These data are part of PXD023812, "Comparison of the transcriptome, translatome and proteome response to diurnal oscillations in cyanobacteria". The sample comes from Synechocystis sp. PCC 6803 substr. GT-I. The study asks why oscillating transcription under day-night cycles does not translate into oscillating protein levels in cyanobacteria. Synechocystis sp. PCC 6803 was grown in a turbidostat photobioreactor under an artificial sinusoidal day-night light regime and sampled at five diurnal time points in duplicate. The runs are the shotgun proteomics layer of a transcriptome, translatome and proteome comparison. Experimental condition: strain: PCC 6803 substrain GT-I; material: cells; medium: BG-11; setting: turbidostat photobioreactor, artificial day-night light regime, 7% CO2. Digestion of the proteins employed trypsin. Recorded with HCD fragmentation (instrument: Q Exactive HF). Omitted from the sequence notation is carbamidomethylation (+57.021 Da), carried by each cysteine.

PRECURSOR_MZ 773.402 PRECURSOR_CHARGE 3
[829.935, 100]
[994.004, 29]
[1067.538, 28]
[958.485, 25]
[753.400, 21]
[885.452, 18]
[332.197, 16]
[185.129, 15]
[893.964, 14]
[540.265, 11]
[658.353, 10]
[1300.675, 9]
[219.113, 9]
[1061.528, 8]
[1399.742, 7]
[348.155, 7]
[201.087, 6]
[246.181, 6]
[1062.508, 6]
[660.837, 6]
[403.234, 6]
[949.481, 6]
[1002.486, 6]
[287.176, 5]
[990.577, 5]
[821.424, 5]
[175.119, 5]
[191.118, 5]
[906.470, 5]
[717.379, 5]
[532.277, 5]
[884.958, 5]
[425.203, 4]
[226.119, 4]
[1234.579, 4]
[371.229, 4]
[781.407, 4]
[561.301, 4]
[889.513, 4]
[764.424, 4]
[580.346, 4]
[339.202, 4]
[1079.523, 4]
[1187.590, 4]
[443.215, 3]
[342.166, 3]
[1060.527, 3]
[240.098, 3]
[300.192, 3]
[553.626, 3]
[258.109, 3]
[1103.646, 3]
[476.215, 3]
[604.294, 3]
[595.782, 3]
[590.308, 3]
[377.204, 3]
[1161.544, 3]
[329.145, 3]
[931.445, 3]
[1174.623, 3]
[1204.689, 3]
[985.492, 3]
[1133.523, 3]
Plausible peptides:
1. ALFAEQPQLIQPGGN(deam)AYTSRR	98%
Modifications: deamidation on N15
Chemical formula: C102H160N30O32
Monoisotopic mass: 2317.1815 Da
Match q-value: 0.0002
Protein match: C-phycocyanin beta subunit (cpcB, Q54714)
Taxon: Synechocystis sp.
Neutral mass: 2317.184 Da
Peaks accounted for: y_1 175.12; b_2 185.13; int FA-CO 191.12; int AE 201.09; int FA 219.11; int QP 226.12; int EQ-H2O 240.10; int EQ 258.11; int AEQ 329.15; b_3 332.20; int PQL 339.20; int FAE 348.16; y_6++ 377.20; b_4 403.23; int FAEQ 476.22; b_5 532.28; y_10++ 540.27; int PQLIQ 580.35; y_11-NH3++ 595.78; y_11++ 604.29; y_12++ 660.84; y_13++ 717.38; y_6 753.40; y_14++ 781.41; y_15-NH3++ 821.42; y_15++ 829.94; y_16-H2O++ 884.96; b_8 885.45; y_16++ 893.96; y_17-H2O++ 949.48; y_17++ 958.49; y_18-NH3++ 985.49; y_18++ 994.00; y_19++ 1067.54; y_10 1079.52